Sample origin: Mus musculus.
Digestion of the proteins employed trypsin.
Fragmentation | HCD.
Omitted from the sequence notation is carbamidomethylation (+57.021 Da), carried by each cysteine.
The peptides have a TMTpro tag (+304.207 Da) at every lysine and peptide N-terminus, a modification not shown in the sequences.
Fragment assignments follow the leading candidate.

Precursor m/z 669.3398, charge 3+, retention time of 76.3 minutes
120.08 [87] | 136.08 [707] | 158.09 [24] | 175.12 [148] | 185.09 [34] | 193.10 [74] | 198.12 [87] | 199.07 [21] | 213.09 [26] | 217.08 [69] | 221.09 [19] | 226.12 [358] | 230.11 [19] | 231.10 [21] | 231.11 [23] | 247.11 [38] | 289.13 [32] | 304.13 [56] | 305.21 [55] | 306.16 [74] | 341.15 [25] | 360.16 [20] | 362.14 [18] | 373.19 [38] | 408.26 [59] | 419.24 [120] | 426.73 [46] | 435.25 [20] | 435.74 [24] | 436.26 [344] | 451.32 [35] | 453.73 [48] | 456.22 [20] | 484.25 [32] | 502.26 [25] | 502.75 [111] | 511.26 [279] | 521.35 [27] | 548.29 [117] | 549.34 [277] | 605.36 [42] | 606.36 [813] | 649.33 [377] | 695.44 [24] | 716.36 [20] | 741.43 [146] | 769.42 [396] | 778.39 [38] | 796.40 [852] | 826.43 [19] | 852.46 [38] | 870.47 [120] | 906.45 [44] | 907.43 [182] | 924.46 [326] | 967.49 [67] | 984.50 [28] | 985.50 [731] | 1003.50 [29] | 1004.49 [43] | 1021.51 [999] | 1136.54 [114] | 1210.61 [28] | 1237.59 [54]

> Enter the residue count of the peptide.
It has 14 residues.

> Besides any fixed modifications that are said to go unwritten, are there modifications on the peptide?
No.

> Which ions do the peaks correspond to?
| m/z | ion |
|---|---|
| 175.12 | y1 |
| 306.16 | y2 |
| 419.24 | y3 |
| 548.29 | y4 |
| 649.33 | y5 |
| 796.40 | y6 |
| 924.46 | y7 |
| 1021.51 | y8 |
| 511.26 | y8++ |
| 1136.54 | y9 |
| 1237.59 | y10 |
| 436.26 | b1 |
| 549.34 | b2 |
| 606.36 | b3 |
| 769.42 | b4 |
| 870.47 | b5 |
| 985.50 | b6 |
| 1210.61 | b8 |
| 158.09 | y1-NH3 |
| 289.13 | y2-NH3 |
| 778.39 | y6-H2O |
| 906.45 | y7-H2O |
| 907.43 | y7-NH3 |
| 453.73 | y7-H2O++ |
| 1003.50 | y8-H2O |
| 1004.49 | y8-NH3 |
| 502.26 | y8-H2O++ |
| 502.75 | y8-NH3++ |
| 852.46 | b5-H2O |
| 967.49 | b6-H2O |
| 408.26 | a1 |
| 521.35 | a2 |
| 741.43 | a4 |
| 185.09 | int. DP-CO |
| 193.10 | int. GY-CO |
| 198.12 | int. PQ-CO |
| 199.07 | int. TD-H2O |
| 213.09 | int. DP |
| 217.08 | int. TD |
| 221.09 | int. GY |
| 226.12 | int. PQ |
| 231.10 | int. TE |
| 341.15 | int. DPQ |
| 373.19 | int. PQF |
| 716.36 | int. PQFTEL |
| 120.08 | Imm-F |
| 136.08 | Imm-Y |
| 305.21 | intact tag |

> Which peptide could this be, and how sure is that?
MLGYTDPQFTELMR
Assignment confidence: 0.99

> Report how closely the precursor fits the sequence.
The theoretical m/z is 669.3397, which gives an error of +0.1 ppm.

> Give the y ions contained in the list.
y1, y2, y3, y4, y5, y6, y7, y8, y9 and y10.